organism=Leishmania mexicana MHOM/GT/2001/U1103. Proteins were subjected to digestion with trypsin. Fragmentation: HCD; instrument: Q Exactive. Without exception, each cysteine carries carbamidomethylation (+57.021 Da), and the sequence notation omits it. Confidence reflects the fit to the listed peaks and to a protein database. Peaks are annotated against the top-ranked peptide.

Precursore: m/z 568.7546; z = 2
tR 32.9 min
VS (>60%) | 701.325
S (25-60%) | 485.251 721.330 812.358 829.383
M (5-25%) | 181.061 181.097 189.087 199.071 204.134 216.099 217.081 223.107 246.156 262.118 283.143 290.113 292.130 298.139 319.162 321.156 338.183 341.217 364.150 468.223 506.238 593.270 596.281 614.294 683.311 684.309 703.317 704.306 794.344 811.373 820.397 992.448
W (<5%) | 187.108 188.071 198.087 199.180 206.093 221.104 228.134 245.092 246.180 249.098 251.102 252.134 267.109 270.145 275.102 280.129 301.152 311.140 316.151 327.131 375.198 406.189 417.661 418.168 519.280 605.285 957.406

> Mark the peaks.
338.183 is y2, 485.251 is y3, 614.294 is y4, 701.325 is y5, 829.383 is y6, 992.448 is y7, 321.156 is y2-NH3, 468.223 is y3-NH3, 596.281 is y4-H2O, 683.311 is y5-H2O, 811.373 is y6-H2O, 812.358 is y6-NH3, 406.189 is y6-H2O^2, 290.113 is b3-H2O, 418.168 is b4-H2O, 280.129 is a3, 198.087 is internal-QS-H2O, 216.099 is internal-QS, 223.107 is internal-SY-CO, 251.102 is internal-SY, 283.143 is internal-FY-CO, 292.130 is internal-YQ, 311.140 is internal-FY, 364.150 is internal-SEF

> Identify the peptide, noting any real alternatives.
GSYQSEFYR (confident)
Probably mixed in: ESVVQSMEAR (2+), giving 217.081 is b2, 246.156 is y2, 316.151 is b3, 375.198 is y3, 506.238 is y4, 593.270 is y5, 721.330 is y6, 820.397 is y7